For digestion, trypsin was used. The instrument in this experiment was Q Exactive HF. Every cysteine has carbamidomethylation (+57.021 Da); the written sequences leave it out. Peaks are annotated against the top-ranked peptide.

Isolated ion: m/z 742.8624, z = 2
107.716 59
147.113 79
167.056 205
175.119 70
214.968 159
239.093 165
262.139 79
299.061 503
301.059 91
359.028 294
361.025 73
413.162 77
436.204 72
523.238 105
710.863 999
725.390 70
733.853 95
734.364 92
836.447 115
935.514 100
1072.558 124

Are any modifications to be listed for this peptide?
Yes. On the peptide: oxidation on M2.

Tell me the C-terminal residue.
Lysine [K].

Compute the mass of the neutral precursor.
1483.710 Da, from (m/z − 1.00728) × 2.

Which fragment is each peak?
147.113 is y(1) +K | 262.139 is y(2) +D | 436.204 is y(4) +SS | 523.238 is y(5) +S | 836.447 is y(8) +TVI | 935.514 is y(9) +V | 1072.558 is y(10) +H | 413.162 is b(4) | 710.863 is precursor-CH4SO 2+ | 733.853 is precursor-H2O 2+

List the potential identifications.
AM(ox)GHHVTVISSSDK (99%)

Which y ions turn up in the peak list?
y1, y2, y4, y5, y8, y9 and y10.

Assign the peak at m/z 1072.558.
m/z 1072.558 represents y(10), namely the last 10 residues (HVTVISSSDK), charge 1+.

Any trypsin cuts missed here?
No missed cleavages.